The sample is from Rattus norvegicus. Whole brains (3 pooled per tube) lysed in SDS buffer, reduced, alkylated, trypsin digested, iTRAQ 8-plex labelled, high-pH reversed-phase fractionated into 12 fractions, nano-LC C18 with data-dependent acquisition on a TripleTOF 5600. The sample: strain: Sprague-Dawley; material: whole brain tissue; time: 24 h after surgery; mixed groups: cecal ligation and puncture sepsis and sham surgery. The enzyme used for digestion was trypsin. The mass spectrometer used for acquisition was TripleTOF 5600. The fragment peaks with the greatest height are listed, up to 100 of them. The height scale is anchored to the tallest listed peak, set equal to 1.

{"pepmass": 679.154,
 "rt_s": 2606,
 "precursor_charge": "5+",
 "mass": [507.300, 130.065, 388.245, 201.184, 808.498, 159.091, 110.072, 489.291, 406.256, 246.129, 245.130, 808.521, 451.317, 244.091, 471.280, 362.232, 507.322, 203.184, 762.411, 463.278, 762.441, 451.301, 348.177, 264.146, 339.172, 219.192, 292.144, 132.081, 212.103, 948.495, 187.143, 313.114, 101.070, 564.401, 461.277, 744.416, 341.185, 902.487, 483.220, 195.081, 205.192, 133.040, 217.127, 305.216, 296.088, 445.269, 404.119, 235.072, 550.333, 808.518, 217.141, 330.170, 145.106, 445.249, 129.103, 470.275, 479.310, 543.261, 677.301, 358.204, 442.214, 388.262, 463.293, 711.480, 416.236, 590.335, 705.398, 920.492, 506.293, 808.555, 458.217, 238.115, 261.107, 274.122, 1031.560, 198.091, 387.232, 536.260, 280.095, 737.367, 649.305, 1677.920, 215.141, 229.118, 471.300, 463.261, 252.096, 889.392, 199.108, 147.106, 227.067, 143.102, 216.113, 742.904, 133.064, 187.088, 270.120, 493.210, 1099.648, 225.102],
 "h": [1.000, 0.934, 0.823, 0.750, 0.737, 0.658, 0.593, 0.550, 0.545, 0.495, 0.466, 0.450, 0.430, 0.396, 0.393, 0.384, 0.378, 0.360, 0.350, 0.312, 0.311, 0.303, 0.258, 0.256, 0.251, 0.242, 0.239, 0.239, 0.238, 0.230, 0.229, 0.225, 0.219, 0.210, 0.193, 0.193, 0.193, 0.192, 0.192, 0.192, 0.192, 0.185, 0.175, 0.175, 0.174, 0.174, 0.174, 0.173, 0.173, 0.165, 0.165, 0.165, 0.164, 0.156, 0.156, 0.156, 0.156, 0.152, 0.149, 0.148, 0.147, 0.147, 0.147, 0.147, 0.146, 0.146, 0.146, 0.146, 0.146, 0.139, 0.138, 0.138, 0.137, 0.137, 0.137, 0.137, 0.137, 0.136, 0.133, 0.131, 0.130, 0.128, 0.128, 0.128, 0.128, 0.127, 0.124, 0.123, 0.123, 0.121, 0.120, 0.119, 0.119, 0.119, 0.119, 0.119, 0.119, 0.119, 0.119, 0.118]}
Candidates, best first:
#1 (itraq8)-TTPTGWTLDQC(cam)IQTGVDNPGHPFIK(itraq8)	90%
Modifications: an iTRAQ 8-plex tag on the N-terminus, carbamidomethylation on C11 and an iTRAQ 8-plex tag on K25 | Formula: C137[13C]14H235N39[15N]2O45S | Explained intensity: 28% | Backbone bonds with an ion: 11 of 24 | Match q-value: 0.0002 | Source protein: Creatine kinase U-type, mitochondrial (Ckmt1, P25809) | Protein positions: 80-104 | Precursor neutral mass: 3390.734 Da
Annotation: 101.070: imm Q, 110.072: imm H, 159.091: imm W, 404.119: internal-DQC(cam), 406.256: b1, 451.317: y1, 479.310: a2, 489.291: b2-H2O, 507.300: b2, 536.260: internal-PGHPF, 550.333: y7 2+, 564.401: y2, 705.398: b4, 711.480: y3, 742.904: y11 2+, 744.416: b5-H2O, 762.441: b5, 808.521: y4, 948.495: b6, 1031.560: b7-H2O, 1099.648: y7